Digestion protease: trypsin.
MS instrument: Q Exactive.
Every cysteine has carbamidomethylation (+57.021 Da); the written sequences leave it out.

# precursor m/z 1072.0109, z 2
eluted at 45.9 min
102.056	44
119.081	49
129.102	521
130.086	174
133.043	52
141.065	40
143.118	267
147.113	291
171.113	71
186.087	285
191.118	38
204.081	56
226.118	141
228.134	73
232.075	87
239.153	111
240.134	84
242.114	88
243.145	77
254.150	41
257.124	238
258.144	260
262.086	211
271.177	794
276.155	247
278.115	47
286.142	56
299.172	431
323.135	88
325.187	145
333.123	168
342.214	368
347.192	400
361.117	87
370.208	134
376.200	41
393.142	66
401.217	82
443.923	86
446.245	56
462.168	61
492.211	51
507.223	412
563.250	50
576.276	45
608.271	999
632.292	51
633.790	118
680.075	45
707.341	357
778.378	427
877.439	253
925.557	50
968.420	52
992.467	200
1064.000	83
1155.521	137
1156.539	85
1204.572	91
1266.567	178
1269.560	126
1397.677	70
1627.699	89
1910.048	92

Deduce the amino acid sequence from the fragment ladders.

The neutral mass is 2142.007 Da for the 2+ precursor at m/z 1072.0109.

From the C-terminus, the y series, with water plus one proton (19.018) as its origin:
y1 147.113: +128.095 = K
y2 276.155: +129.042 = E
y3 347.192: +71.037 = A
y4 507.223: +160.031 = C(+57.02)
y5 608.271: +101.048 = T
y6 707.341: +99.070 = V
y7 778.378: +71.037 = A
y8 877.439: +99.061 = V
y9 992.467: +115.028 = D
y10 1155.521: +163.054 = Y
y11 1269.560: +114.039 = N
From the last y ion to the intact peptide (MH+): 873.45 = a gap of unknown composition

Reading the b ions from the N-terminus, with a proton (1.007) as the start:
b? 186.087: +185.080 = possibly A + N, or G + Q
b? 299.172: +113.085 = L/I
b? 370.208: +71.036 = A
b? 632.292: +262.084 = possibly D + F, or M + M
b? 1266.567: +634.275 = a gap of unknown composition

Joining the ladders at b 632.292 and y 1269.560: 242.17 = a gap of unknown composition

Partial sequence: [185.080]LA[262.084][242.17]NYDVAVTCAEK. Read L as L or I.

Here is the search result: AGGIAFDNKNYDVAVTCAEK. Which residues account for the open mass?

The gap of 185.080 is AGG, calculated 185.080.
The gap of 262.084 is FD, calculated 262.095.
The gap of 242.17 is NK, calculated 242.138.
The whole peptide comes to 2142.005 Da, against 2142.007 measured.

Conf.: firm
Labelled peaks:
608.271  y5
271.177  a4
129.102  y1-H2O
299.172  b4
778.378  y7
507.223  y4
347.192  y3
342.214  a5
707.341  y6
147.113  y1
186.087  b3
143.118  internal GI-CO
258.144  y2-H2O
877.439  y8
276.155  y2
262.086  internal TC
992.467  y9
1266.567  b12
130.086  y1-NH3
333.123  internal TCA
1155.521  y10
370.208  b5
1269.560  y11
633.790  b12^2+
361.117  internal CAE
232.075  internal CA
243.145  internal NK
228.134  internal GGI
171.113  internal GI
1397.677  y12
393.142  internal NYD
286.142  internal DVA
204.081  internal CA-CO
133.043  immonium C(cam)
632.292  b7
492.211  internal NYDV
278.115  internal NY
576.276  b11^2+
102.056  immonium E